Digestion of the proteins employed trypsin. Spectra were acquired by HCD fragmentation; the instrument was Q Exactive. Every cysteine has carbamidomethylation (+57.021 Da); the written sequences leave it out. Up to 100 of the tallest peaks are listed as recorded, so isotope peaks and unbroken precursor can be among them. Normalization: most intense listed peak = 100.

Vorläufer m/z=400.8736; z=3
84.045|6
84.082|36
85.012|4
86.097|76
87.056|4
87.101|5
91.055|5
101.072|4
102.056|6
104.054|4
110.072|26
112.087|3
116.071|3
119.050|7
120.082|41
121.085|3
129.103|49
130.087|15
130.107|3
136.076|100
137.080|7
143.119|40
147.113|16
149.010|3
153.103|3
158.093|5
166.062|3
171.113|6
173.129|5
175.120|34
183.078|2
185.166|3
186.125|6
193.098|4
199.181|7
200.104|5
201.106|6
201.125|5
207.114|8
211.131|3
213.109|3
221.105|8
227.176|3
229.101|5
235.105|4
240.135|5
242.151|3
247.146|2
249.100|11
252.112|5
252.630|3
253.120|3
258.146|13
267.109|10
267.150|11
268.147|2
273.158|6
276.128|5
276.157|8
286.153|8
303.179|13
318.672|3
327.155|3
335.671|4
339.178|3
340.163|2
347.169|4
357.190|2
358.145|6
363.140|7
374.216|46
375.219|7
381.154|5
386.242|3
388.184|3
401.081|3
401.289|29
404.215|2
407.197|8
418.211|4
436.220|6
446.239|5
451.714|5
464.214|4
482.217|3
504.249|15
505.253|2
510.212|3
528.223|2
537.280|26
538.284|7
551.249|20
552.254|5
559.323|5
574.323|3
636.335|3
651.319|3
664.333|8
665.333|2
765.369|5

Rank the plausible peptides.
SGKYDIYAQR
P(correct): 0.99
Not ruled out: nothing close

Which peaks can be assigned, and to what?
84.045	Q-NH3 immonium
84.082	K-NH3 immonium
86.097	L/I immonium
87.101	L/I immonium 13C
101.072	Q immonium
112.087	R-NH3 immonium
136.076	Y immonium
137.080	Y immonium 13C
158.093	y1-NH3+
175.120	y1+
273.158	b3+
276.128	b5++
286.153	y2-NH3+
303.179	y2+
357.190	y3-NH3+
374.216	y3+
375.219	y3+ 13C
407.197	int. KYD
418.211	b4-H2O+
436.220	b4+
464.214	int. GKYD
537.280	y4+
538.284	y4+ 13C
551.249	b5+
552.254	b5+ 13C
636.335	a6+
664.333	b6+
665.333	b6+ 13C

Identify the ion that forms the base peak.
The peak at m/z 136.076 belongs to Y immonium, i.e. the immonium ion of tyrosine.

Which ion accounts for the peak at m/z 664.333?
The peak at m/z 664.333 belongs to b6+, i.e. the first 6 residues (SGKYDI), charge 1+.

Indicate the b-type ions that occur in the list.
b3, b4, b5 and b6.